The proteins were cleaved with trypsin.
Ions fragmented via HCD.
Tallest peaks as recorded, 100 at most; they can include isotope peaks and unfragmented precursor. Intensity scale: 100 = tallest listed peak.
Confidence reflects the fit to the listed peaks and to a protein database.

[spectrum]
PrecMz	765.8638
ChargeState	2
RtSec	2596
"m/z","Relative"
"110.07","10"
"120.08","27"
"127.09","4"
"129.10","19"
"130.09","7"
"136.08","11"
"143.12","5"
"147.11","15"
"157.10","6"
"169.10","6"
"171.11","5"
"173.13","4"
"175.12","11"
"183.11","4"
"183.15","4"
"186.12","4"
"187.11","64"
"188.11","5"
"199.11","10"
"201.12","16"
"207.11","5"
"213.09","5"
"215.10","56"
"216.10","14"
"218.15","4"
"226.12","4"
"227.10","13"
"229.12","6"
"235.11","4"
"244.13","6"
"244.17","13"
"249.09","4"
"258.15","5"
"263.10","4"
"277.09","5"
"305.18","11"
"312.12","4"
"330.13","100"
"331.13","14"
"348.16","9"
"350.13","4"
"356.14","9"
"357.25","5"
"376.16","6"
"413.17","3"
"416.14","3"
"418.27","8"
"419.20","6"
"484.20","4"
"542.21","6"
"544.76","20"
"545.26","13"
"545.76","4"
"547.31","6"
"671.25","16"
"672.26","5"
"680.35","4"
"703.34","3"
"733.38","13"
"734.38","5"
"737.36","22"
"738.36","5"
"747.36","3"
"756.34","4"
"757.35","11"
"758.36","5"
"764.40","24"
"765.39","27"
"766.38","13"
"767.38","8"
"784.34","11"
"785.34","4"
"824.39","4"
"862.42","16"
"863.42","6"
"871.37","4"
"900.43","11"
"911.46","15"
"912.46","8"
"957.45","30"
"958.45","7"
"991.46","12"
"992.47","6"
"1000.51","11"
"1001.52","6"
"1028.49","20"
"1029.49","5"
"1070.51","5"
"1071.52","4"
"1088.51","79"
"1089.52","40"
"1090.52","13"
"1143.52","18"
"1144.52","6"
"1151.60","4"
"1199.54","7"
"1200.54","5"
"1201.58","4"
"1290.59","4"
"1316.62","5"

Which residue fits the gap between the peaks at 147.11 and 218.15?
Gap of 71.04 observed, consistent with residue mass 71.04 for alanine (A).

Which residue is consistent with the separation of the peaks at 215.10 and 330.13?
The match is aspartate (D): gap 115.03, residue mass 115.03.

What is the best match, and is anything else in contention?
{"DVDLPEEGEEISAK": "almost certain"}

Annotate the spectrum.
y1-18 at 129.10, y1-17 at 130.09, y1 at 147.11, a2 at 187.11, a2 isotope at 188.11, int PE-28 at 199.11, y2-17 at 201.12, b2 at 215.10, y2 at 218.15, int PE at 227.10, int DL at 229.12, y3 at 305.18, b3-18 at 312.12, b3 at 330.13, b3 isotope at 331.13, int PEEG at 413.17, y4 at 418.27, int PEEGE at 542.21, y10^2+ at 544.76, y10^2+ isotope at 545.26, y10^2+ 2nd isotope at 545.76, y5 at 547.31, int PEEGEE at 671.25, int PEEGEE isotope at 672.26, y7 at 733.38, y7 isotope at 734.38, precursor-17^2+ at 757.35, y8 at 862.42, y8 isotope at 863.42, y9 at 991.46, y9 isotope at 992.47, y10-18 at 1070.51, y10 at 1088.51, y10 isotope at 1089.52, y10 2nd isotope at 1090.52, y12 at 1316.62

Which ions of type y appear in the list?
y1, y2, y3, y4, y5, y7, y8, y9, y10 and y12.

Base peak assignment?
That peak, m/z 330.13, is b3: the first 3 residues (DVD), charge 1+.

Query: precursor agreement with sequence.
Theoretical m/z = 765.8621, thus error = +2.2 ppm.

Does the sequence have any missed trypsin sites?
No missed cleavages.